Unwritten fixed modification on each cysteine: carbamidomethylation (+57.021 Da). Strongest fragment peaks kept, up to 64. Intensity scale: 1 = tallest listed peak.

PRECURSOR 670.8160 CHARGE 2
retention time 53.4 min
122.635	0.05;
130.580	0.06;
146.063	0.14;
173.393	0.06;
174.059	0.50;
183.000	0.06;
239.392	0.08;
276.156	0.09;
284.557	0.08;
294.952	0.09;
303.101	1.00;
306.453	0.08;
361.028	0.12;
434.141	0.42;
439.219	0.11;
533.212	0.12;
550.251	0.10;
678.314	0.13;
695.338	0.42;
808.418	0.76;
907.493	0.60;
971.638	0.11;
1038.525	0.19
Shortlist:
  [+42.0106]-MEMVIQQYEK, probability 0.99
Molecular formula: C58H93N13O19S2
Calculated mass: 1339.6152 Da
Neutral mass: 1339.617 Da
Stretches of unproven order: E9-K10
Peak labels: b2+ = 303.101, y6+ = 808.418, y7+ = 907.493, b1+ = 174.059, b3+ = 434.141, y5+ = 695.338, y8+ = 1038.525, a1+ = 146.063, y5-NH3+ = 678.314, b4+ = 533.212, y3+ = 439.219, y4-NH3+ = 550.251, y2+ = 276.156

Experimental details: This sample is of Homo sapiens origin. The fragments were produced by HCD.